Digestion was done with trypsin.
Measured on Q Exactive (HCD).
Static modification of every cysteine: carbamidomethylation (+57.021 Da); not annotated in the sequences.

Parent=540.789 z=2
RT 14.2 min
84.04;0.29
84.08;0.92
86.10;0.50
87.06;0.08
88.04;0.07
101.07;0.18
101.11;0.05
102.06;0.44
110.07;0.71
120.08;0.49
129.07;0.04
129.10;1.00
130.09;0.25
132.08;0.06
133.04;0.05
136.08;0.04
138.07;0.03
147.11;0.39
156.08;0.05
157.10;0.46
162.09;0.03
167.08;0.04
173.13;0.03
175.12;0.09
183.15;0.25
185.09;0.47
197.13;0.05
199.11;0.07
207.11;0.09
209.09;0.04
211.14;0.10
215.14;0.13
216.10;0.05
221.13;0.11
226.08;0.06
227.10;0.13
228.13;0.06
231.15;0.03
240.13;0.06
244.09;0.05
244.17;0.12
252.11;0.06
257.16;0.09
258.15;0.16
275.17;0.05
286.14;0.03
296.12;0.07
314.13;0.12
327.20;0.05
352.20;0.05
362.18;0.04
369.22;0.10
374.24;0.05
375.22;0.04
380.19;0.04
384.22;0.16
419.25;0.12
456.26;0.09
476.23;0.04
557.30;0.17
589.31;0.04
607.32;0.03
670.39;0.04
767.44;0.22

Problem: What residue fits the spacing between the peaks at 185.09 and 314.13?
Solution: Peak-to-peak difference 129.04; matches glutamate (E), residue mass 129.04.

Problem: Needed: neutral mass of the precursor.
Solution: Using (m/z − 1.00728) × 2, the mass is 1079.563 Da.

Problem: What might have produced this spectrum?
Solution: SPEPITSPPR (99%)

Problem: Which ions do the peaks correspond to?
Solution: 175.12 (y1), 369.22 (y3), 456.26 (y4), 557.30 (y5), 670.39 (y6), 767.44 (y7), 384.22 (y7++), 185.09 (b2), 314.13 (b3), 352.20 (y3-NH3), 375.22 (y7-H2O++), 167.08 (b2-H2O), 296.12 (b3-H2O), 157.10 (a2), 286.14 (a3), 84.04 (immonium E-H2O), 86.10 (immonium L/I), 102.06 (immonium E)

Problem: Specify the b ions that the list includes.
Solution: b2 and b3.

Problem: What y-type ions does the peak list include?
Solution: y1, y3, y4, y5, y6 and y7.

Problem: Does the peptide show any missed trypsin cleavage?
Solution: There are none.